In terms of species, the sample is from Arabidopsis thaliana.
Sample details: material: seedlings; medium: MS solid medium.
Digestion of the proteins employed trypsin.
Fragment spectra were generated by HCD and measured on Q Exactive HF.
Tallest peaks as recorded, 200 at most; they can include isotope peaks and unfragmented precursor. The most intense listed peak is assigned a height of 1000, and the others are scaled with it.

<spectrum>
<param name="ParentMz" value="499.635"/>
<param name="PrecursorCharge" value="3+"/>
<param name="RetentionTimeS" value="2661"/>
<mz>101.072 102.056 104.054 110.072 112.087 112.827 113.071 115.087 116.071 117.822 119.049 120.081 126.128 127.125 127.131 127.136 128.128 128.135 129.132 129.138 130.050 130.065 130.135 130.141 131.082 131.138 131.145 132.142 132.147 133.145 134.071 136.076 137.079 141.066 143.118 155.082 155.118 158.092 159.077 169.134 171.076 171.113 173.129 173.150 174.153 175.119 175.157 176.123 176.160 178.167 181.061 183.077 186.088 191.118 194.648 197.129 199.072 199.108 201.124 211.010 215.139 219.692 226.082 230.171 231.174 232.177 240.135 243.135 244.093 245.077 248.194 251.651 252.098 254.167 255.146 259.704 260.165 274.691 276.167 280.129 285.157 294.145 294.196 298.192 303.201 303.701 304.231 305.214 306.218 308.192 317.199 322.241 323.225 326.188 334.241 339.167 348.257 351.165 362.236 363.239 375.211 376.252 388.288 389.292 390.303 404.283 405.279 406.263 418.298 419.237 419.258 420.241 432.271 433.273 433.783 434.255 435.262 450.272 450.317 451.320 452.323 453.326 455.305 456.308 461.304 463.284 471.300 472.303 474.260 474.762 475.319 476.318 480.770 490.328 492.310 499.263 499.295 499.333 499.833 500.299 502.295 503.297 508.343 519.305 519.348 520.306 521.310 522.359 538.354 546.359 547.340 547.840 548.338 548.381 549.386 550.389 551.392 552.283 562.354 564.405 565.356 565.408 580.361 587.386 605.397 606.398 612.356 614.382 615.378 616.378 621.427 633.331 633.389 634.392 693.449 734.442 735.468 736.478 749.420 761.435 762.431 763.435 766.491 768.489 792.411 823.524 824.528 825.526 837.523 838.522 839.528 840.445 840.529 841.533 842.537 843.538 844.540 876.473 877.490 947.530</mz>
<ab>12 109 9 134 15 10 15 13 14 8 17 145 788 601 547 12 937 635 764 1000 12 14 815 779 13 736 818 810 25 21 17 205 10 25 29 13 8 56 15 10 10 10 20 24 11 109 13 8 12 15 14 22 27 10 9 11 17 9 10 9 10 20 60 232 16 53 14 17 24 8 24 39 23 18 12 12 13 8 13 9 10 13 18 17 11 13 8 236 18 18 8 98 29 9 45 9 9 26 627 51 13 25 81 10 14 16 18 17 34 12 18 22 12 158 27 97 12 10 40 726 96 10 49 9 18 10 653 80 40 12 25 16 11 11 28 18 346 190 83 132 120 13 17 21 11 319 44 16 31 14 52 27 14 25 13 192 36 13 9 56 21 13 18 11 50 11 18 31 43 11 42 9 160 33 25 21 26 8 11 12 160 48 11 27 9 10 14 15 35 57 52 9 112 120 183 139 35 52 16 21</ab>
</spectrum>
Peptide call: [TMTpro]-QSLENAVK[TMTpro] [0.99]
Modifications: a TMTpro tag on the N-terminus and a TMTpro tag on K8; Elemental formula: C53[13C]14H115N13[15N]4O20; Monoisotopic mass: 1495.8855 Da; Matched intensity: 66%; Bond coverage: 7 of 7; Protein match: Anthocyanidin 3-O-glucoside 2'''-O-xylosyltransferase (A3G2XYLT, Q9LVW3); Location: 414-421; Species: Arabidopsis thaliana
Fragment ions: 101.072: Imm-Q; 102.056: Imm-E; 126.128: reporter ion; 127.125: reporter ion; 127.131: reporter ion; 127.136: reporter ion; 128.128: reporter ion; 128.135: reporter ion; 129.132: reporter ion; 129.138: reporter ion; 130.135: reporter ion; 130.141: reporter ion; 131.138: reporter ion; 131.145: reporter ion; 132.142: reporter ion; 132.147: reporter ion; 133.145: reporter ion; 285.157: int(NAV); 305.214: intact tag; 306.218: intact tag iso1; 405.279: a1; 433.273: b1; 451.320: y1; 452.323: y1 iso1; 453.326: y1 iso2; 492.310: a2; 502.295: b2-H2O; 503.297: b2-H2O iso1; 520.306: b2; 521.310: b2 iso1; 550.389: y2; 551.392: y2 iso1; 605.397: a3; 606.398: a3 iso1; 615.378: b3-H2O; 616.378: b3-H2O iso1; 621.427: y3; 633.389: b3; 634.392: b3 iso1; 734.442: a4; 735.468: y4; 762.431: b4; 763.435: b4 iso1; 876.473: b5